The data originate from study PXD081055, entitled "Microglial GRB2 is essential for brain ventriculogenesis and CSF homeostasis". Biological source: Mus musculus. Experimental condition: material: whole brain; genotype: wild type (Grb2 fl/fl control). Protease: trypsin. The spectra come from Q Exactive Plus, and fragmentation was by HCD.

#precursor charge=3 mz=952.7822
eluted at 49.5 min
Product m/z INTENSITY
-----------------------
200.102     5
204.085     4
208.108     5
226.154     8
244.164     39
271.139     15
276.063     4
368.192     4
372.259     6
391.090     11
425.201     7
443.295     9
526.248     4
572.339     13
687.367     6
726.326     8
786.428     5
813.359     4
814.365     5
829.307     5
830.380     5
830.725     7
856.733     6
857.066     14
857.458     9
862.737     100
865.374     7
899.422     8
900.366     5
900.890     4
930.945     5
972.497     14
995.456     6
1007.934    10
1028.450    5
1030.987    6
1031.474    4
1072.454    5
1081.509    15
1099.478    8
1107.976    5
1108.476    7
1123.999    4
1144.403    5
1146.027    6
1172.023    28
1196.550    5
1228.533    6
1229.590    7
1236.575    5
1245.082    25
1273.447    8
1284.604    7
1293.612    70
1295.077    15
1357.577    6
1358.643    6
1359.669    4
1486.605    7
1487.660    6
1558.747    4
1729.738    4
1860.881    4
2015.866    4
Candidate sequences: {"AAQPPTETAESSQAEEEKDAVDEAKPK": "very high"}
Mods: none; Error: -2.1 ppm; Share of listed intensity explained: 61%; Backbone bonds with an ion: 17 of 26; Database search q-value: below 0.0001; Organism: Mus musculus; Precursor neutral mass: 2855.325 Da
Peaks accounted for:
862.737 → y24+++
1293.612 → y24++
244.164 → y2
1245.082 → y23++
1081.509 → y20++
271.139 → b3
972.497 → y9
572.339 → y5
857.458 → y8
443.295 → y4
226.154 → y2-H2O
1284.604 → y24-H2O++
425.201 → int. PPTE
687.367 → y6
372.259 → y3
1030.987 → y19++
995.456 → y18++
1146.027 → y21++
930.945 → y17++
1196.550 → y22++
200.102 → int. AQ
786.428 → y7
1236.575 → y23-NH3++
526.248 → int. PPTET
368.192 → b4
1558.747 → y14
1860.881 → y17